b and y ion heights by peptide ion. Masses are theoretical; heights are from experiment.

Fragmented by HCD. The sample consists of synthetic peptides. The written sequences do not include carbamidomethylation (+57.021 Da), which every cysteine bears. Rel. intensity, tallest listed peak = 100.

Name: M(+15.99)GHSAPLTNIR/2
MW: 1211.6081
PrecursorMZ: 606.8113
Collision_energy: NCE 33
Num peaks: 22
175.119 14 y1
205.064 3 b2
288.203 3 y2
299.126 1 b6^2
342.123 20 b3
357.219 1 y6^2
402.246 3 y3
406.192 1 b8^2
429.155 10 b4
500.192 9 b5
503.294 6 y4
504.783 32 y9^2
533.294 5 y10^2
616.378 4 y5
710.329 2 b7
713.430 100 y6
784.468 50 y7
871.500 94 y8
925.420 2 b9
1008.559 6 y9
1038.504 1 b10
1065.580 6 y10

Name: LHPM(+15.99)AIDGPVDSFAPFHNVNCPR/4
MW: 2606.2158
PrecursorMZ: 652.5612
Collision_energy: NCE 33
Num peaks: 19
175.119 16 y1
251.150 24 b2
272.172 11 y2
283.641 4 b5^2
340.183 2 b6^2
397.697 3 b7^2
426.208 8 b8^2
474.734 6 b9^2
495.238 8 b4
566.276 35 b5
586.279 11 y15^3
605.286 4 y16^3
679.360 21 b6
779.358 17 b21^3
794.387 10 b7
851.408 100 b8
856.411 4 b16^2
907.426 4 y16^2
1047.529 5 b10

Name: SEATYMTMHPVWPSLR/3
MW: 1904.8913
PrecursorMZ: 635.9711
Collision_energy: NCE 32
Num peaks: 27
175.119 21 y1
217.082 96 b2
236.648 2 y4^2
288.119 17 b3
288.203 5 y2
329.687 1 y5^2
375.235 6 y3
389.167 6 b4
427.748 3 y7^2
472.288 25 y4
496.277 8 y8^2
561.797 2 y9^2
612.321 13 y10^2
658.367 14 y5
677.842 18 y11^2
757.436 4 y6
759.373 15 y12^2
766.339 1 b13^2
784.318 1 b7
809.897 16 y13^2
845.416 26 y14^2
854.488 100 y7
991.547 15 y8
1122.588 8 y9
1223.635 4 y10
1354.676 2 y11
1517.739 1 y12

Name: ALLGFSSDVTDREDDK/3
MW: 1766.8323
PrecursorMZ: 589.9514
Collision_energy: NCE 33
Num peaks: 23
147.113 23 y1
185.128 64 b2
262.140 47 y2
298.213 4 b3
355.234 3 b4
377.167 6 y3
489.230 9 y8^2
506.209 1 y4
546.744 6 y9^2
590.260 45 y10^2
633.776 48 y11^2
662.310 16 y5
707.310 27 y12^2
735.821 100 y13^2
777.337 11 y6
792.363 50 y14^2
878.385 37 y7
977.453 23 y8
1092.480 21 y9
1179.512 27 y10
1266.544 32 y11
1413.613 2 y12
1470.634 3 y13

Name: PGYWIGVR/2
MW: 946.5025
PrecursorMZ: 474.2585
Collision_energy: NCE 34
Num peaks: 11
155.081 44 b2
175.119 24 y1
274.187 2 y2
318.145 18 b3
331.209 20 y3
425.732 1 y7^2
444.293 31 y4
504.224 4 b4
630.372 51 y5
793.436 33 y6
850.457 100 y7

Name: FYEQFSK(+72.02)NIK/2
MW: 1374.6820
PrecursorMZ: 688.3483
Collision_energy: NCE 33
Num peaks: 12
147.113 33 y1
260.197 21 y2
311.139 60 b2
374.240 33 y3
404.732 4 y6^2
440.182 11 b3
574.356 27 y4
661.388 74 y5
808.456 92 y6
936.515 55 y7
1065.557 100 y8
1228.621 12 y9

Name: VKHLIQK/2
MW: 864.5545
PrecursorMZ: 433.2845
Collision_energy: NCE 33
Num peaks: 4
147.113 26 y1
228.171 10 b2
275.171 100 y2
388.255 37 y3

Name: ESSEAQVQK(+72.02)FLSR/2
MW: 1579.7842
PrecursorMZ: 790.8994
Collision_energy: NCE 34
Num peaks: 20
175.119 28 y1
217.082 28 b2
262.151 28 y2
304.114 6 b3
375.235 20 y3
425.743 1 y6^2
433.157 5 b4
475.277 1 y7^2
504.194 5 b5
522.303 35 y4
574.825 1 y9^2
632.252 4 b6
722.420 41 y5
850.478 100 y6
949.547 94 y7
1077.605 71 y8
1148.642 61 y9
1277.685 14 y10
1364.717 10 y11
1451.749 1 y12

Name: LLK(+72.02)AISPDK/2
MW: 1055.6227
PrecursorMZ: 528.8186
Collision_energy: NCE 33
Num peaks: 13
147.113 12 y1
227.175 18 b2
262.140 7 y2
359.193 64 y3
415.735 15 y7^2
427.292 25 b3
446.225 52 y4
472.277 23 y8^2
498.329 9 b4
559.309 24 y5
630.346 76 y6
830.462 100 y7
943.546 21 y8